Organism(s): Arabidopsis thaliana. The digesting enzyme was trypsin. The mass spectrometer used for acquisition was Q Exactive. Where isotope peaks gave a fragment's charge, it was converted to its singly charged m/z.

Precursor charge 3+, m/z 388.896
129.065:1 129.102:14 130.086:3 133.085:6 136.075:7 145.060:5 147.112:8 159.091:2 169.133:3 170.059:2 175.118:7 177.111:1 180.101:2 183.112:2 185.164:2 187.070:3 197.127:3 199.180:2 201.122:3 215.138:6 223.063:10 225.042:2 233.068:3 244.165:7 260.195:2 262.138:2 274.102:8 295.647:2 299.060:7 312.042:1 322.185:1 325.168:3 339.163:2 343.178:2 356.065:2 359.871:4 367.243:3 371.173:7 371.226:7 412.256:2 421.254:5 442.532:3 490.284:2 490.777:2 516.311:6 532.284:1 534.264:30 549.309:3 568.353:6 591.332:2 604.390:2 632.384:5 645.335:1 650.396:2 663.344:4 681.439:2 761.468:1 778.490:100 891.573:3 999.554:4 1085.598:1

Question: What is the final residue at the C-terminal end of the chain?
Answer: Lysine, written K.

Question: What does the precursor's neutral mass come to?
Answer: Computed: 1163.666 Da. Method: (m/z − 1.00728) × 3.

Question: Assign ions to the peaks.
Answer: 147.112 [y1 +K], 412.256 [y4 +PPA], 568.353 [y5 +R], 681.439 [y6 +I], 778.490 [y7 +P], 891.573 [y8 +I], 145.060 [b2 +SG], 274.102 [b3 +E], 129.102 [y1-H2O], 130.086 [y1-NH3], 201.122 [y2-NH3], 761.468 [y7-NH3], 187.070 [GE internal], 367.243 [PIR internal], 632.384 [PIRPPA internal]

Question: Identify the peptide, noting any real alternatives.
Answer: SGEIPIRPPAK [99%]